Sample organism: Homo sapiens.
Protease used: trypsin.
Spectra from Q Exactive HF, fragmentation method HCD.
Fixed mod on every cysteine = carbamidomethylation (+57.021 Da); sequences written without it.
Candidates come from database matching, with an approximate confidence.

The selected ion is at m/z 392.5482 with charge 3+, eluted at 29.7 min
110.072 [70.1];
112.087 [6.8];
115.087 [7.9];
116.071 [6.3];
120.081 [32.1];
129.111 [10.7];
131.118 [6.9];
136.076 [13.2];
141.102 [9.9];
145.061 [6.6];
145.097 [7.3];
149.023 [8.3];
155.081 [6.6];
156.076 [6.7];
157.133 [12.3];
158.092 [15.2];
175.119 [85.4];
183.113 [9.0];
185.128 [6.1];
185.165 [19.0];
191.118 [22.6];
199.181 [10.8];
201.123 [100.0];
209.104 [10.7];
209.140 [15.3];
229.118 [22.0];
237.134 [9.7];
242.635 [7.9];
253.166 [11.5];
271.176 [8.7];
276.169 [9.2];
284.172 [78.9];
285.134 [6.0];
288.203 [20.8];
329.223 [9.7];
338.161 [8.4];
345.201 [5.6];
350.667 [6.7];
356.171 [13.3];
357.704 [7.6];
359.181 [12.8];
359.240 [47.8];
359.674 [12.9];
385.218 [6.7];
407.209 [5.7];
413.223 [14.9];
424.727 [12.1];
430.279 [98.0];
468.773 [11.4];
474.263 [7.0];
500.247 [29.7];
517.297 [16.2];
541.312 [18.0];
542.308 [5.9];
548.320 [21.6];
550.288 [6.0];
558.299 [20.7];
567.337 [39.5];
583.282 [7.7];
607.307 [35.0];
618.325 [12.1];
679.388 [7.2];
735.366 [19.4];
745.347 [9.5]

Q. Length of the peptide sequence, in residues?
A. It has 10 residues.

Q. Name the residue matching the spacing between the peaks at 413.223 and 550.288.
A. Gap: 137.065 | Match: histidine (H) | Residue mass: 137.059

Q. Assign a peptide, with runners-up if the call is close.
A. DLVLQGHHTR
Chance of being right: 99%

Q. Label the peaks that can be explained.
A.
  175.119 y1
  276.169 y2
  413.223 y3
  550.288 y4
  607.307 y5
  735.366 y6
  424.727 y7²⁺
  474.263 y8²⁺
  229.118 b2
  158.092 y1-NH3
  359.181 y6-H2O²⁺
  359.674 y6-NH3²⁺
  201.123 a2
  110.072 imm(H)
  112.087 imm(R-NH3)
Likely interfering peptide: AFHAALR, 2+, precursor 393.23. Ions: y2 288.203, b3 356.171, y3 359.240, y4 430.279, y5 567.337